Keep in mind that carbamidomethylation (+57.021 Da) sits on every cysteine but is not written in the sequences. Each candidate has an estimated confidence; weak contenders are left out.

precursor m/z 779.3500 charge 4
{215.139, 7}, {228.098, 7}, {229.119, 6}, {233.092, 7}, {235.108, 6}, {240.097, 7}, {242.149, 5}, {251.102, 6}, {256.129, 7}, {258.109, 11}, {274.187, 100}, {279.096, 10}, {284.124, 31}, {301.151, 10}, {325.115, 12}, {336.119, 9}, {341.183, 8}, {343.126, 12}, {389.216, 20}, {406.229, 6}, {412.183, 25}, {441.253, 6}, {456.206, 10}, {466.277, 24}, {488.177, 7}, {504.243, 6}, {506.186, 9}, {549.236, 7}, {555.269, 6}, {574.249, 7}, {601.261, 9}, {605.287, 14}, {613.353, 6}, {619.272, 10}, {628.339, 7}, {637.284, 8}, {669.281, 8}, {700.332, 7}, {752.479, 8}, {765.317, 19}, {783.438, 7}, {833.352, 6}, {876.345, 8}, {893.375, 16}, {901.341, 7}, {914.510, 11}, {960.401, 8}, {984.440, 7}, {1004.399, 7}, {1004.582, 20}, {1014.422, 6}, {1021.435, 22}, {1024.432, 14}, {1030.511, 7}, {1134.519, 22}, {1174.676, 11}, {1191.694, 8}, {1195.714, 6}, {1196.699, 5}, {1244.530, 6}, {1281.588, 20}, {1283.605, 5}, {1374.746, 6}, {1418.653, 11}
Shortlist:
1. YDGSTIVPGEQGAEYQ[+0.9840]HFIQQCTDDVR (55%)
2. YDGSTIVPGEQGAEYQHFIQQCTDDVR isolated at M+1 (25%)
3. YDGSTIVPGEQ[+0.9840]GAEYQHFIQQCTDDVR (15%)
Protein: Coactosin-like protein (COTL1, Q14019); Taxon: Homo sapiens; Measured neutral mass: 3113.371 Da
What each peak is (first sequence):
274.187,y2
389.216,y3
504.243,y4
605.287,y5
765.317,y6
893.375,y7
1021.435,y8
1134.519,y9
1281.588,y10
1418.653,y11
984.440,y16++
279.096,b2
336.119,b3
637.284,b6
876.345,y7-NH3
1004.399,y8-NH3
506.186,b5-H2O
619.272,b6-H2O
251.102,a2
215.139,int TI
240.097,int EQ-H2O
242.149,int IQ
258.109,int EQ
284.124,int PGE
412.183,int PGEQ

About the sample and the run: Sample origin: Homo sapiens. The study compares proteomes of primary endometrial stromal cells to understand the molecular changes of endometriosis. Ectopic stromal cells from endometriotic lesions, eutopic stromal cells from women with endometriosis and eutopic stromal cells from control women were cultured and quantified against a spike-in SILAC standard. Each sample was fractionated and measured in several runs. Sample details: material: eutopic endometrial stromal cells; method: SILAC spike-in standard, Q Exactive LC-MS/MS. Digest: trypsin. Fragmentation used: HCD.